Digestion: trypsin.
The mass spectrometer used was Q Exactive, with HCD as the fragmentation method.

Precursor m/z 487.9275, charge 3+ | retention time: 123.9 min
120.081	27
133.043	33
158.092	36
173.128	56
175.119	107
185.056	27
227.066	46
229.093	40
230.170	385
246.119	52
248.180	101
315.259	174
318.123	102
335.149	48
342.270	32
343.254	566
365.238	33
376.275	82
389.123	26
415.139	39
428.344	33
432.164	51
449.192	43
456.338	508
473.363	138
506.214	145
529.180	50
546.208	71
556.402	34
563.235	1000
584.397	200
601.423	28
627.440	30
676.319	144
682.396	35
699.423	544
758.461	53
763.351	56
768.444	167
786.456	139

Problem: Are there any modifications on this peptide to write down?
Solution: Yes, the peptide bears a TMT 6/10/11-plex tag on the N-terminus and carbamidomethylation on C10.

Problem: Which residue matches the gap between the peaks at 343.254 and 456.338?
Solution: The peaks are 113.084 apart, matching leucine or isoleucine (L/I) with residue mass 113.084.

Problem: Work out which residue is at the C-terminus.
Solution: Arginine, i.e. R.

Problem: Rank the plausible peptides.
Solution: [+229.1629]-ILQDSLGGNC[+57.0215]R
Confidence: 0.99
Other candidates: none

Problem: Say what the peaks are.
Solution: immonium C(cam) (133.043); y1-NH3 (158.092); y1 (175.119); int. GGN (229.093); cleaved tag (230.170); a1 (315.259); y2-NH3 (318.123); y2 (335.149); b1 (343.254); int. GGNC[+57.0215] (389.123); a2 (428.344); y3-NH3 (432.164); y3 (449.192); b2 (456.338); y4 (506.214); y5-NH3 (546.208); a3 (556.402); y5 (563.235); b3 (584.397); y6 (676.319); b4-NH3 (682.396); b4 (699.423); a5 (758.461); y7 (763.351); b5-H2O (768.444); b5 (786.456)

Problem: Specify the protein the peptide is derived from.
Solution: Kinesin-1 heavy chain (KIF5B, P33176), residues 285 to 295; the same sequence is also encoded elsewhere (other genes: 2).

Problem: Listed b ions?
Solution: b1, b2, b3, b4 and b5.

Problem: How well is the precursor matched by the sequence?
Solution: Calculated m/z: 487.9276; error: -0.1 ppm.

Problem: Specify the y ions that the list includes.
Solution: y1, y2, y3, y4, y5, y6 and y7.